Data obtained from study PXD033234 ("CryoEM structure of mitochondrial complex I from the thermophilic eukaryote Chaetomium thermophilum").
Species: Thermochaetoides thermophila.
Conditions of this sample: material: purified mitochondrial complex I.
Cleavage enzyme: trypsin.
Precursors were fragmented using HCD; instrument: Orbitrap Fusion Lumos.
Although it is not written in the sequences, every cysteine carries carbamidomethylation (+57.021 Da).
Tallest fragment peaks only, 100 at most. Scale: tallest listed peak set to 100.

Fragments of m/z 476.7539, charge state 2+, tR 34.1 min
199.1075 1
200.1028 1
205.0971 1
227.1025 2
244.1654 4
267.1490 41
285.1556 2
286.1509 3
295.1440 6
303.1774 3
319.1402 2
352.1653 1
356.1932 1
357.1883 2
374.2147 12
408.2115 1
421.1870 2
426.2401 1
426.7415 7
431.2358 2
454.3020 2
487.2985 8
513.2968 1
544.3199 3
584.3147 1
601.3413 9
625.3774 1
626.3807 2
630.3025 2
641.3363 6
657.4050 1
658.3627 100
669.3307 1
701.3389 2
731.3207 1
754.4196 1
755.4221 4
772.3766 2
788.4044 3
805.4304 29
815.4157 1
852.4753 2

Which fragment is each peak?
y2 +QR (303.1774), y3 +A (374.2147), y4 +L (487.2985), y5 +N (601.3413), y6 +G (658.3627), y7 +F (805.4304), b2 +FF (295.1440), b3 +G (352.1653), y2-NH3 (286.1509), y3-NH3 (357.1883), y5-NH3 (584.3147), y6-NH3 (641.3363), y7-NH3 (788.4044), a2 (267.1490), internal-AQ (200.1028), internal-FG (205.0971), internal-GNL (285.1556), internal-FGN (319.1402), internal-GNLA (356.1932)

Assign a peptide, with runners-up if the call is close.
{"FFGNLAQR": "firm"}

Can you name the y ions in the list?
y2, y3, y4, y5, y6 and y7.